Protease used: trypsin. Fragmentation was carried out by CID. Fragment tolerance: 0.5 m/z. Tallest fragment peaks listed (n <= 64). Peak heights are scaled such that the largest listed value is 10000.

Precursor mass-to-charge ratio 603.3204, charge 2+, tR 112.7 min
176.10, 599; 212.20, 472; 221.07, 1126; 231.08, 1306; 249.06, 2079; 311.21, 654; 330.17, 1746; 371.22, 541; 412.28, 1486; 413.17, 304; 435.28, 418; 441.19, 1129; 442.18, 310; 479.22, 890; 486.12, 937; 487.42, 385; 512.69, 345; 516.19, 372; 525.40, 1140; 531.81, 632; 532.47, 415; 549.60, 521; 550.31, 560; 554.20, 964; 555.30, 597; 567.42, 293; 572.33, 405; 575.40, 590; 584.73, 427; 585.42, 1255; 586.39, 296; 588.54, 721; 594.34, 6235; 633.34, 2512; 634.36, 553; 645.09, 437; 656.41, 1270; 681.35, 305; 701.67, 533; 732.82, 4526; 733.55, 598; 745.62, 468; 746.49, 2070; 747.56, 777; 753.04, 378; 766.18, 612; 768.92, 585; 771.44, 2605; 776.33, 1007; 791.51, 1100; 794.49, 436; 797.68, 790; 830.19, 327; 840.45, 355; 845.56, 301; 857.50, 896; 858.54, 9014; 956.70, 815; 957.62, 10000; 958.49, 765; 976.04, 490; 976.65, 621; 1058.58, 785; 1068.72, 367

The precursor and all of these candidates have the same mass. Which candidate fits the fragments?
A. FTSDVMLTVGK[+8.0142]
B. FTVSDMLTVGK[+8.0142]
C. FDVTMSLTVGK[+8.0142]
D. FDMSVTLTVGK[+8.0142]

Final answer: B, FTVSDMLTVGK[+8.0142]. Per candidate, the matched b and y ions number 13 for A, 15 for B, 8 for C and 7 for D.

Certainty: 99%
Peaks accounted for: 212.20 y2, 221.07 a2, 231.08 b2-H2O, 249.06 b2, 311.21 y3, 330.17 b3-H2O, 412.28 y4, 413.17 y4 13C, 435.28 b4, 479.22 y9++, 525.40 y5, 550.31 b5, 594.34 precursor-H2O++, 656.41 y6, 681.35 b6, 771.44 y7, 776.33 b7-H2O, 794.49 b7, 840.45 y8-H2O, 858.54 y8, 957.62 y9, 958.49 y9 13C, 1058.58 y10